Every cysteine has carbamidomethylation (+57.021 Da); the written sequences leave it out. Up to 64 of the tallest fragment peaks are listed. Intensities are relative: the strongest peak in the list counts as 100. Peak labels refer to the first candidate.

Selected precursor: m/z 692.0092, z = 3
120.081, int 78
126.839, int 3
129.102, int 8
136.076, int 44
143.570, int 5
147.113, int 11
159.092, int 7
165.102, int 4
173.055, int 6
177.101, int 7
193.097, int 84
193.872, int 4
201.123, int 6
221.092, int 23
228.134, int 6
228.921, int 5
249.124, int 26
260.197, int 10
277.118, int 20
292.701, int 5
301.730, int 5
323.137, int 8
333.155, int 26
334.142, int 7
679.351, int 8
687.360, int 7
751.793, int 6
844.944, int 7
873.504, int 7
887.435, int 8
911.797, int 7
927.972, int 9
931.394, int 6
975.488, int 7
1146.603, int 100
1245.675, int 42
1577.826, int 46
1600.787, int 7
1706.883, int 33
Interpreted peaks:
ion	m/z
immonium F	120.081
y1-H2O	129.102
immonium Y	136.076
y1	147.113
a2	193.097
b2	221.092
int QV	228.134
int FE-CO	249.124
y2	260.197
int FE	277.118
int GFQ	333.155
int FEG	334.142
y12++	687.360
y15-H2O++	844.944
y7	873.504
y10	1146.603
y11	1245.675
y14	1577.826
y15	1706.883
Likeliest peptide: GYFEGFQVSADNKLEEIK (99%)
Mods: none; Molecular formula: C94H140N22O31; Precursor mass error: +0.1 ppm; Share of listed intensity explained: 83%; Backbone bonds with an ion: 9 of 17; Protein: Ankyrin-1-like isoform X1 (LOC113497879, A0A7E5VYS0); Protein positions: 2500-2517; Measured neutral mass: 2073.006 Da

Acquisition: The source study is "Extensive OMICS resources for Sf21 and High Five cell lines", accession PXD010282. Species listed for the study: Spodoptera frugiperda and Trichoplusia ni. Sample details: strain: High Five; material: cells; extract: tryptic peptides, high pH reversed-phase prefractionated; method: MaxQuant Andromeda peak list, HCD FTMS. The digesting enzyme was trypsin. Fragment peaks have been charge-reduced to 1+ wherever their charge could be determined.